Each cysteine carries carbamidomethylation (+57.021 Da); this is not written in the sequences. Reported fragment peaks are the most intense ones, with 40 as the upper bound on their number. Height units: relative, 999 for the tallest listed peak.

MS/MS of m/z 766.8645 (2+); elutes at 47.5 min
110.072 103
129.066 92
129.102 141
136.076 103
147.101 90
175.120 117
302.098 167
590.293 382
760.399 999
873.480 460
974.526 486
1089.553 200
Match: AGEDADTLGLTGQER
Reliability: confident
Mods: none | Chemical formula: C61H101N19O27 | Theoretical neutral mass: 1531.7114 Da | Mass error: +2.0 ppm | Matched intensity: 87% | Bond coverage: 7 of 14 | Protein: Aconitate hydratase (LOC101254008, A0A3Q7HBK4) | Protein positions: 922-936 | Observed mass: 1531.714 Da
Explained peaks: 175.120 (y(1)) | 590.293 (y(5)) | 760.399 (y(7)) | 873.480 (y(8)) | 974.526 (y(9)) | 1089.553 (y(10)) | 129.066 (b(2)) | 302.098 (int GED)

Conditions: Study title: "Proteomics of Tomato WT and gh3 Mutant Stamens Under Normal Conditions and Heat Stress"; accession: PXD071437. Organism(s): Solanum lycopersicum. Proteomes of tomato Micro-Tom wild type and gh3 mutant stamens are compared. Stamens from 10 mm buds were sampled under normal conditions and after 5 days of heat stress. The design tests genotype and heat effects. Stamens ground, lysed in SDT buffer, FASP tryptic digestion, nano-UPLC coupled to Q Exactive Plus orbitrap mass spectrometer. Sample details: strain: Micro-Tom; material: stamens from 10 mm floral buds. enzyme=trypsin.